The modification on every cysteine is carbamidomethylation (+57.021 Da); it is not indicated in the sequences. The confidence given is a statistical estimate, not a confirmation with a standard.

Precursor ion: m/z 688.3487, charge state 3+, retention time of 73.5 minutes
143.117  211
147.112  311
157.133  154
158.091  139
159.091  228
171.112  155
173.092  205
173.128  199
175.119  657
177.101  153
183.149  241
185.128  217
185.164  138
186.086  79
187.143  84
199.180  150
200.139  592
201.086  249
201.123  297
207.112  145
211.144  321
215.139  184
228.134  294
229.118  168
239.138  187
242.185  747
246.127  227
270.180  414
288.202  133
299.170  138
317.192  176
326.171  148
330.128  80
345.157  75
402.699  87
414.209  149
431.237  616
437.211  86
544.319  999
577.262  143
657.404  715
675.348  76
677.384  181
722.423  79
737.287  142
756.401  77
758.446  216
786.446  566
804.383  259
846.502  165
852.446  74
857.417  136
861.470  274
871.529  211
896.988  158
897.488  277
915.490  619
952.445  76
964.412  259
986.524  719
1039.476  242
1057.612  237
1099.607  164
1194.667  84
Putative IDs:
- NLKTM[+15.9949]AECLAEELINAAR (prob. 99%)
PTMs: oxidation on M5
Theoretical neutral mass: 2062.0187 Da
Error: +2.7 ppm
Share of listed intensity explained: 56%
Bond coverage: 12 of 17
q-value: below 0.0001
Protein: Small ribosomal subunit protein uS7 domain-containing protein (PHATRDRAFT_29097, B7G544)
Position in protein: 186-203
Organism: Phaeodactylum tricornutum
Observed mass: 2062.024 Da
Residues the ladder does not order: N1-L2, K3-A6
Peak labels: 175.119: y1, 317.192: y3, 431.237: y4, 544.319: y5, 657.404: y6, 786.446: y7, 915.490: y8, 986.524: y9, 1099.607: y10, 228.134: b2, 675.348: b6, 804.383: b7, 402.699: b7++, 964.412: b8, 158.091: y1-NH3, 414.209: y4-NH3, 200.139: a2, 157.133: internal LA-CO, 173.092: internal AE-CO, 185.128: internal LA, 186.086: internal NA, 201.086: internal AE, 242.185: internal LK, 299.170: internal INA, 330.128: internal AEE, 345.157: internal CLA

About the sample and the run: Sample: Phaeodactylum tricornutum. Sample conditions: material: cells. The protein sample was treated with trypsin for digestion. Data acquired on Q Exactive Plus.